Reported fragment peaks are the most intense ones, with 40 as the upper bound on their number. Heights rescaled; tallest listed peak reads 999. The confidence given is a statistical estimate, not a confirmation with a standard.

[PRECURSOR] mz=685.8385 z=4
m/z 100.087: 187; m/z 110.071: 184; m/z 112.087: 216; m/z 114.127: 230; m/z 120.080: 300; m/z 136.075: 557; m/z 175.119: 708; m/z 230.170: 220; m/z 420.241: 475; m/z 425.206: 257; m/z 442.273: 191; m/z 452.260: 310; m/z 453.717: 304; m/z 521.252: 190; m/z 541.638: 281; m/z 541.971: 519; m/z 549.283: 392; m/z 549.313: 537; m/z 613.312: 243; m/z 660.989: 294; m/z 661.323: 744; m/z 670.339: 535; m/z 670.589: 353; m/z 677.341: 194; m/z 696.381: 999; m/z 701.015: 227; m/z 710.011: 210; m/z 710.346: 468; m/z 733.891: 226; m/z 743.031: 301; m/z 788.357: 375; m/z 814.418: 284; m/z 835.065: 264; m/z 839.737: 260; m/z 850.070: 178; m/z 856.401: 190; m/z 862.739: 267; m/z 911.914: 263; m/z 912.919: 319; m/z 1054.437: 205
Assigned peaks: 175.119 y1, 613.312 y5, 420.241 b1, 549.283 b2, 677.341 b4, 541.638 b9+++, 660.989 b11+++, 710.011 b12+++, 452.260 y4-CH4SO, 549.313 y5-CH4SO, 696.381 y6-CH4SO, 1054.437 y8-CH4SO, 112.087 Imm-R-NH3, 120.080 Imm-F, 136.075 Imm-Y, 541.971 b9+++ isotope, 710.346 b12+++ isotope
Candidates, best first:
1) (tmtpro)-DEAGLREK(tmtpro)DY(ph)DFPPPM(ox)R [0.90]
Calculated monoisotopic mass: 2739.3225 Da; Precursor error: +0.9 ppm; Share of listed intensity explained: 51%; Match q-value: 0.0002; Species: Homo sapiens; Order taken from the database: A3-G4, L5-D9, Y10-D11, P13-M16

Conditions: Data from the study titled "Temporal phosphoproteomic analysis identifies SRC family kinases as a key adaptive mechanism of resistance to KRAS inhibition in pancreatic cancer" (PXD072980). The sample material stems from Homo sapiens. The sample: strain: SU.86.86; material: pancreatic cancer cells. Protease: trypsin. The fragmentation method was HCD, and the measurements were made on Orbitrap Exploris 480.